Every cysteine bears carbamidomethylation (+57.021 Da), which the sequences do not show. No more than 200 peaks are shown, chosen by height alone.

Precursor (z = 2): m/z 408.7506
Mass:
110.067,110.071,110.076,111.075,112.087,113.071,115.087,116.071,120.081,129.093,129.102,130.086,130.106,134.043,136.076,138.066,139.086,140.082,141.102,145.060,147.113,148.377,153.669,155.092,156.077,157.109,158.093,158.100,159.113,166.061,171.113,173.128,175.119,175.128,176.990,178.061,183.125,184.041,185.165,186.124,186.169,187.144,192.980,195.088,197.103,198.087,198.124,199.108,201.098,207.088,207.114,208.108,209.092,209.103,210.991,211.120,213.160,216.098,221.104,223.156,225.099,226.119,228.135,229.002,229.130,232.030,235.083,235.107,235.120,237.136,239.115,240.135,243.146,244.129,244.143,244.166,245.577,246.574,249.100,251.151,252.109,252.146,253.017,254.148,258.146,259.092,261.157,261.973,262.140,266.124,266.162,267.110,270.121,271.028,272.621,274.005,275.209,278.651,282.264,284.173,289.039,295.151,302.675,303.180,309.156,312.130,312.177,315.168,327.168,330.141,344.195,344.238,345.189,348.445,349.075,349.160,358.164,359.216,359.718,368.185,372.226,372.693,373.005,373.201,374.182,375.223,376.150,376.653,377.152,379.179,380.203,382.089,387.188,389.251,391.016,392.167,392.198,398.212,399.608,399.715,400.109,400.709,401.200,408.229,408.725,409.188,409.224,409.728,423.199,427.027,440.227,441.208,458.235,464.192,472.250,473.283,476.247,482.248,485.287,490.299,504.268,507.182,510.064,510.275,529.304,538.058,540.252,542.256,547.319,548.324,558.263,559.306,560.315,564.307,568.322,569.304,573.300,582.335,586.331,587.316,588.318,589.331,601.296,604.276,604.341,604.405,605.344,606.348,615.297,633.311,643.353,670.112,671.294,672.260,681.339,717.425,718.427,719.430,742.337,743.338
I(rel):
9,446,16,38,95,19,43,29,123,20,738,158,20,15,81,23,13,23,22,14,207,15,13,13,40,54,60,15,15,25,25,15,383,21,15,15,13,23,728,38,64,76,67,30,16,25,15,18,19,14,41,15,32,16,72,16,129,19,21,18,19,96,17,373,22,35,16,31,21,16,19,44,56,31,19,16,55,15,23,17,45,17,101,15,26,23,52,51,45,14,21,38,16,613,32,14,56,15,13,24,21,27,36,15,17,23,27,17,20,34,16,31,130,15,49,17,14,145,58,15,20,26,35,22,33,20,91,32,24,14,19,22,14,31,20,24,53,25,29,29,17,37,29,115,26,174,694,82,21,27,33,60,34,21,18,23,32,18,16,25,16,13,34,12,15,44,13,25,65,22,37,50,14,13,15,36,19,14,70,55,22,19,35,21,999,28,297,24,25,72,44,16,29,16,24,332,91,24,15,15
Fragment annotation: 147.113 is y1 +K, 275.209 is y2 +K, 389.251 is y3 +N, 490.299 is y4 +T, 547.319 is y5 +G, 604.341 is y6 +G, 302.675 is y6^2+, 717.425 is y7 +L, 359.216 is y7^2+, 213.160 is b2 +VL, 129.102 is y1-18, 130.086 is y1-17, 372.226 is y3-17, 529.304 is y5-18, 586.331 is y6-18, 587.316 is y6-17, 185.165 is a2, 198.087 is internal-GGT-18, 216.098 is internal-GGT, 228.135 is internal-LGG, 330.141 is internal-GGTN, 344.195 is internal-TNK, 130.106 is y1-18 isotope, 186.169 is a2 isotope, 359.718 is y7^2+ isotope, 548.324 is y5 isotope, 588.318 is y6-17 isotope, 605.344 is y6 isotope, 606.348 is y6 2nd isotope, 718.427 is y7 isotope, 719.430 is y7 2nd isotope
Hits:
  VLGGTNKK, probability 99%
Calculated monoisotopic mass: 815.4865 Da | Explained intensity: 37% | Bond coverage: 7 of 7 | Stretches of unproven order: none

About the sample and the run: Digest: trypsin. The instrument was Orbitrap Exploris 480, and the fragmentation method was HCD.